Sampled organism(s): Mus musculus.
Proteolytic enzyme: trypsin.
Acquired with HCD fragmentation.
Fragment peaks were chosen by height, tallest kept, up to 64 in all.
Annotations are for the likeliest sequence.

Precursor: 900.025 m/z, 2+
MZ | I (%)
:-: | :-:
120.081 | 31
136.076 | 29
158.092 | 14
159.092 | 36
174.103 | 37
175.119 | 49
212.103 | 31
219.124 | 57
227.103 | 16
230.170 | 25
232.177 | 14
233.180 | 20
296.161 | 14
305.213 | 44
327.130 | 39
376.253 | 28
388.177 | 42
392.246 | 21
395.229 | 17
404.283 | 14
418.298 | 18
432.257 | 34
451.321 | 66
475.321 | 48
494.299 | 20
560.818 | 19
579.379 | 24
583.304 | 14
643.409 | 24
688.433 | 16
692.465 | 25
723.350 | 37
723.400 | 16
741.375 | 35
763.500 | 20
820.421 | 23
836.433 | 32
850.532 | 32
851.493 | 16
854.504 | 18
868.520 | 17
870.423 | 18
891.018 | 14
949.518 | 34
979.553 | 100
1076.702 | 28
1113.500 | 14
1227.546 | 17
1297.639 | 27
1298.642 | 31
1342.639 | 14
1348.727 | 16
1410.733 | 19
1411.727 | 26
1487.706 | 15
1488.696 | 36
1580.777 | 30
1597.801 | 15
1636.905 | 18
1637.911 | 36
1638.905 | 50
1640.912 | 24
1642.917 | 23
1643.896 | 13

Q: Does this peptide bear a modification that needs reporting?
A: Yes, it is modified: a TMTpro tag on the N-terminus and a TMTpro tag on K11.

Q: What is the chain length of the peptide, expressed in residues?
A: Number of residues: 11.

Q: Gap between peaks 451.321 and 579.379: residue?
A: The spacing of 128.058 matches glutamine (Q), whose residue mass is 128.059.

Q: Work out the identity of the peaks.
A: 451.321 -> y1 +K(tmtpro), 579.379 -> y2 +Q, 692.465 -> y3 +L, 763.500 -> y4 +A, 850.532 -> y5 +S, 1076.702 -> y7 +LL, 392.246 -> b1 +(tmtpro)-S, 723.350 -> b4 +SED, 836.433 -> b5 +L, 949.518 -> b6 +L, 1348.727 -> b10, 891.018 -> parent-18(2+), 305.213 -> intact tag

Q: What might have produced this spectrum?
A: (tmtpro)-SSEDLLSALQK(tmtpro)
How sure: 0.99

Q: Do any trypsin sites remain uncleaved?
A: There are none.

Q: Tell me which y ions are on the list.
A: y1, y2, y3, y4, y5 and y7.